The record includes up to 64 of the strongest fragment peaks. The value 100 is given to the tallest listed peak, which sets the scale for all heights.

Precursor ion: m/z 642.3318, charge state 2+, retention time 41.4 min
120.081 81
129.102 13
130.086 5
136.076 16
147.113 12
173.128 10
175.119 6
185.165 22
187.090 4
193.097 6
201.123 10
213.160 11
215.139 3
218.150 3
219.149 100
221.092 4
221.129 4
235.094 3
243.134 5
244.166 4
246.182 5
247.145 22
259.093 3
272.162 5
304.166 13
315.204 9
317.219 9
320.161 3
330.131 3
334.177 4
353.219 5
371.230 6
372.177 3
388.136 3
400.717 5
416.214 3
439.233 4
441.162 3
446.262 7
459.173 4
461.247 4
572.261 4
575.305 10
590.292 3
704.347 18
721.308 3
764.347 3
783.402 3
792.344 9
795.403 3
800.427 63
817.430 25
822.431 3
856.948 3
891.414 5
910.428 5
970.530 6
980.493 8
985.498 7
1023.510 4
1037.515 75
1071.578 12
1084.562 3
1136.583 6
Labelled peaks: a(2) at 219.15 | Imm-F at 120.08 | y(9) at 1037.52 | y(7) at 817.43 | b(2) at 247.15 | y(6) at 704.35 | Imm-Y at 136.08 | b(3) at 304.17 | y(1)-H2O at 129.10 | y(1) at 147.11 | y(5) at 575.31 | y(3) at 317.22 | y(8) at 980.49 | y(4) at 446.26 | y(10) at 1136.58 | internal-GY-CO at 193.10 | y(2) at 246.18 | y(1)-NH3 at 130.09 | internal-LE at 243.13 | internal-GYL at 334.18 | internal-GY at 221.09 | internal-EEEA at 459.17 | internal-LE-CO at 215.14 | internal-EEA at 330.13 | internal-EEE at 388.14 | internal-EE at 259.09 | internal-LEE at 372.18 | internal-VGY at 320.16
ID: FVGYLEEEAVK
Confidence in the match: high
Modified residues: none
Elemental formula: C60H90N12O19
Monoisotopic mass: 1282.6445 Da
Precursor error: +3.5 ppm
Matched intensity: 64%
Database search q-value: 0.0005
Precursor neutral mass: 1282.649 Da
Order not shown by the fragments: none

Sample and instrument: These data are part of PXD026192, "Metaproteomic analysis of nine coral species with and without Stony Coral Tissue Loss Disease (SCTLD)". Experimental condition: organism: Meandrina meandrites; material: coral nubbin (tissue with skeleton). The enzyme used for digestion was trypsin. Instrument | Orbitrap Fusion Lumos.